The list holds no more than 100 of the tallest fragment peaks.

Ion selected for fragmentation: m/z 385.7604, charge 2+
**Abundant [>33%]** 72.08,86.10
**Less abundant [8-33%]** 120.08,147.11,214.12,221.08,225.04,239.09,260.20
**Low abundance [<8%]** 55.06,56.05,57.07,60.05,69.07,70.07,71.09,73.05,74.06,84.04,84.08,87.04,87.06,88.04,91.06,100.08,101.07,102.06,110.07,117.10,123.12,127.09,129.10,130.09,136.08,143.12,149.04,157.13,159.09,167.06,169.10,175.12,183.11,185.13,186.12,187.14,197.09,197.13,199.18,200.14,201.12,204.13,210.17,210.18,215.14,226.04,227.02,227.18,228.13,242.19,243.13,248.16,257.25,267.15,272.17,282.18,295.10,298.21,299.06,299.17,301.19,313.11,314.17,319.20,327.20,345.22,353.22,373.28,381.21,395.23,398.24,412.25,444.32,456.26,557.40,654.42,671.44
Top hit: VNLALLK, probability 0.99
Formula: C36H67N9O9
Calculated mass: 769.5062 Da
Share of listed intensity explained: 60%
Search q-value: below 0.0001
Source protein: Histidinol-phosphate aminotransferase (hisC, Q0KDI1)
Location: 330-336
Observed mass: 769.506 Da
Annotated peaks: 147.11: y1 | 260.20: y2 | 373.28: y3 | 444.32: y4 | 557.40: y5 | 671.44: y6 | 214.12: b2 | 327.20: b3 | 398.24: b4 | 129.10: y1-H2O | 130.09: y1-NH3 | 242.19: y2-H2O | 654.42: y6-NH3 | 197.09: b2-NH3 | 381.21: b4-NH3 | 186.12: a2 | 157.13: int LA-CO | 185.13: int LA | 199.18: int LL-CO | 200.14: int NL-CO | 227.18: int LL | 228.13: int NL | 298.21: int LAL | 299.17: int NLA | 412.25: int NLAL | 72.08: imm. V | 84.08: imm. K-NH3 | 86.10: imm. L/I | 87.06: imm. N

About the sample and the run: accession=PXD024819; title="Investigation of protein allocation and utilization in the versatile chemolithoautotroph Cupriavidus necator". The sample was taken from Cupriavidus necator H16. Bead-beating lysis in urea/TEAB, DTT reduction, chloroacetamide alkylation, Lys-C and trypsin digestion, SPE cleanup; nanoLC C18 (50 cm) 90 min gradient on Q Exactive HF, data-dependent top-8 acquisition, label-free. Sample details: strain: H16 (DSM 428); genome: GCA_000009285.2; material: whole cells; setting: chemostat steady state; medium: minimal medium, ammonium limitation (fructose carbon source); dilution rate: 0.20 per hour. Enzyme used for proteolysis: trypsin. Fragmentation: HCD; instrument: Q Exactive HF.